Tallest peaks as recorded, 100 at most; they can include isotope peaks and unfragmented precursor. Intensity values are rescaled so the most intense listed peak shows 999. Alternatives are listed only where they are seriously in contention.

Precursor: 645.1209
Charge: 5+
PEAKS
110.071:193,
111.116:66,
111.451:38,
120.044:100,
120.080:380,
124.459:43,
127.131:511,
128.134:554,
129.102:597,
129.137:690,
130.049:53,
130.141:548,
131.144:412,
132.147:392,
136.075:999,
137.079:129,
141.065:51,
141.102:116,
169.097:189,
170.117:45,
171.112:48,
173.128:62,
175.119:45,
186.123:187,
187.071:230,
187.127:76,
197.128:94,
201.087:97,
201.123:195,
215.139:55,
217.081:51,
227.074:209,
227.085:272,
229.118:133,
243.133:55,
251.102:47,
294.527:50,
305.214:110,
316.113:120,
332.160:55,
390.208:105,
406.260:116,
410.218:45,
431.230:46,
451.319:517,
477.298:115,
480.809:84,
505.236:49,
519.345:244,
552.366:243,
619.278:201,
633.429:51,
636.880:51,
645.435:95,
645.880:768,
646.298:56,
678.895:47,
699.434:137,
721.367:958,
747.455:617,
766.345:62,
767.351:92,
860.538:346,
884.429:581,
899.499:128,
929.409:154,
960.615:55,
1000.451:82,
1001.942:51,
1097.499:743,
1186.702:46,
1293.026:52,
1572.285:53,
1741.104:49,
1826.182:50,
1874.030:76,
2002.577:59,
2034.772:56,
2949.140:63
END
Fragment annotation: 175.119 (y1 +R); 390.208 (y3 +SQ); 505.236 (y4 +D); 619.278 (y5 +N); 766.345 (y6 +F); 929.409 (y7 +Y); 1000.451 (y8 +A); 1097.499 (y9 +P); 406.260 (b1 +[+304.2071]-T); 477.298 (b2 +A); 721.367 (b4 +ED); 884.429 (b5 +Y); 141.102 (int PA-CO); 169.097 (int PA); 171.112 (int LG); 173.128 (int VT-CO); 187.071 (int GE); 197.128 (int VP); 201.087 (int AE); 201.123 (int VT); 215.139 (int IT); 229.118 (int EV); 316.113 (int AED); 332.160 (int PAY); 431.230 (int VPAY); 120.080 (F immonium); 136.075 (Y immonium); 305.214 (whole tag); 127.131 (reporter ion); 128.134 (reporter ion); 129.137 (reporter ion); 130.141 (reporter ion); 131.144 (reporter ion); 132.147 (reporter ion); 137.079 (Y immonium 13C)
Ranking: {"[+304.2071]-TAEDYLGEEVTEAVITVPAYFNDSQR": "90%"}
Mods: a TMTpro tag on the N-terminus
Chemical formula: C136[13C]7H218N32[15N]2O50
Monoisotopic mass: 3220.5737 Da
Bond coverage: 12 of 25
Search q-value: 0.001
Observed mass: 3220.568 Da

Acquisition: Digestion protease: trypsin. MS used: Orbitrap Exploris 480. The peak lists were processed by MaxQuant, which moves fragments of known charge to their 1+ m/z.